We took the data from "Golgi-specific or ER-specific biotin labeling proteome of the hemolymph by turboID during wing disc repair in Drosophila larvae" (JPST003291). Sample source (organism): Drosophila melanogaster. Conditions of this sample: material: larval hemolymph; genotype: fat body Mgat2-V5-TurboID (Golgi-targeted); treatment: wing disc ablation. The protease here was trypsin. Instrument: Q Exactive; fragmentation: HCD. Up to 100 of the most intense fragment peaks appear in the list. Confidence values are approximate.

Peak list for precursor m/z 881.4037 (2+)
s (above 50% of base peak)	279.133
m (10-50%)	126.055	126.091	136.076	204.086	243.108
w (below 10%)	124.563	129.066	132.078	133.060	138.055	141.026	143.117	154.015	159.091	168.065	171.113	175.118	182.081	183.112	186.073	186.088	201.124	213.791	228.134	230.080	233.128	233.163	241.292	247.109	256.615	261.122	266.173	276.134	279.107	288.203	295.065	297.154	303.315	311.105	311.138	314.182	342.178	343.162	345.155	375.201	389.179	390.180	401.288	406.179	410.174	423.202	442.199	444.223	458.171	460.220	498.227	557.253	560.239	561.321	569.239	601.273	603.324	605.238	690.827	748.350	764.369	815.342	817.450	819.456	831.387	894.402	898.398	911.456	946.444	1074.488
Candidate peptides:
1. GGQVFQFFYM[Oxidation]VYPY (confident)
Mods: oxidation on M10
Calculated mass: 1760.7909 Da
Share of listed intensity explained: 53%
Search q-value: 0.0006
Species: Drosophila melanogaster
Measured neutral mass: 1760.793 Da
Interpreted peaks: 182.08 (y1) | 279.13 (y2) | 442.20 (y3) | 243.11 (b3) | 342.18 (b4) | 764.37 (b7) | 911.46 (b8) | 1074.49 (b9) | 261.12 (y2-H2O) | 894.40 (b8-NH3) | 314.18 (a4) | 186.09 (int(GQ)) | 228.13 (int(QV)) | 247.11 (int(M[Oxidation]V)) | 276.13 (int(FQ)) | 311.11 (int(YM[Oxidation])) | 311.14 (int(FY)) | 375.20 (int(QVF)) | 410.17 (int(YM[Oxidation]V)) | 423.20 (int(FQF)) | 458.17 (int(FYM[Oxidation])) | 605.24 (int(FFYM[Oxidation])) | 136.08 (Y immonium)